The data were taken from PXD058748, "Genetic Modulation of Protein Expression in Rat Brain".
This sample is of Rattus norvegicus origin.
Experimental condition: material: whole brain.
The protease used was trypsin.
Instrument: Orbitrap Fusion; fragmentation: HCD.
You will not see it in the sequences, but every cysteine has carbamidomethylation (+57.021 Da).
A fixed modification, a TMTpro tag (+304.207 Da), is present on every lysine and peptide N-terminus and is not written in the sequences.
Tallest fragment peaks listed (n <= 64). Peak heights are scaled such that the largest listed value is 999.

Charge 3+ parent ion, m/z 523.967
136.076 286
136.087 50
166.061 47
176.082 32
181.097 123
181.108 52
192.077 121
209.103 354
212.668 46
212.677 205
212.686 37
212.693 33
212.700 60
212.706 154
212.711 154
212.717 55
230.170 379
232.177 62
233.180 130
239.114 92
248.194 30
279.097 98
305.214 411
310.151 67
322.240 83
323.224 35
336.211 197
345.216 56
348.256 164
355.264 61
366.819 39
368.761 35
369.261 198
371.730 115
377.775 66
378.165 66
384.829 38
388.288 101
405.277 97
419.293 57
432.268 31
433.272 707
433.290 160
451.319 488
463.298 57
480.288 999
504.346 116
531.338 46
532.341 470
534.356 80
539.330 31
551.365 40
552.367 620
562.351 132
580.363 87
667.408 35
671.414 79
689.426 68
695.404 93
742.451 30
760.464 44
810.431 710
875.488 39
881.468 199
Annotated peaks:
y1	451.319
y2	552.367
y3	689.426
y3++	345.216
y4	760.464
y5	875.488
b1	433.272
b2	532.341
b3	695.404
b4	810.431
b5	881.468
y2-H2O	534.356
y3-H2O	671.414
y3-H2O++	336.211
y4-H2O	742.451
y4-H2O++	371.730
a1	405.277
a2	504.346
a3	667.408
int AH-CO	181.108
int AH	209.103
int HT	239.114
int YD	279.097
int AHT	310.151
int VYD	378.165
Imm-Y	136.076
cleaved tag	305.214
Peptide call: QVYDAHTK, near certain
Modifications: only the fixed ones
Calculated monoisotopic mass: 1568.8808 Da
Bonds covered: 7 of 7